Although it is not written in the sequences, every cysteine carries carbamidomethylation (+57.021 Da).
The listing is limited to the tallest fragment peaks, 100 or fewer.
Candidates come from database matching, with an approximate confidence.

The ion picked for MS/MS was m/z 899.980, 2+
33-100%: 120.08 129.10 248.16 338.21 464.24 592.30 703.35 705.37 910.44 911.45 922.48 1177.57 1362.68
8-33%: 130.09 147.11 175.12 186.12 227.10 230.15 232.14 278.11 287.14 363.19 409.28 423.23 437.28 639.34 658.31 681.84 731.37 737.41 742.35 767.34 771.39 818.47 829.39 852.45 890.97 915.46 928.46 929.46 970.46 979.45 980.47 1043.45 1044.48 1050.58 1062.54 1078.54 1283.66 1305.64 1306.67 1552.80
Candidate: [-18.0106]-ELLVGKDDELLQTDTK
Assignment confidence: moderate, 75%
Peaks accounted for: y(2)+ 248.16, y(12)+ 1362.68, b(3)+ 338.21, y(1)-H2O+ 129.10, y(10)+ 1177.57, y(4)+ 464.24, y(5)+ 592.30, y(3)+ 363.19, y(1)+ 147.11, int(GK) 186.12, b(4)+ 437.28, y(1)-NH3+ 130.09, y(12)++ 681.84, y(13)++ 731.37, precursor-H2O++ 890.97, y(7)+ 818.47, b(8)+ 852.45, y(2)-H2O+ 230.15, a(4)+ 409.28, y(9)+ 1062.54

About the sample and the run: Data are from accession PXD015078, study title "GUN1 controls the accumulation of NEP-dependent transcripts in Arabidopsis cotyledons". Sample source (organism): Arabidopsis thaliana. Soluble proteins from ground 6 DAS seedlings in HEPES buffer, short SDS-PAGE, in-gel trypsin digestion; nanoLC on a 40 cm C18 column, 60 min gradient, Q Exactive HF DDA (top 30). Proteolytic enzyme: trypsin.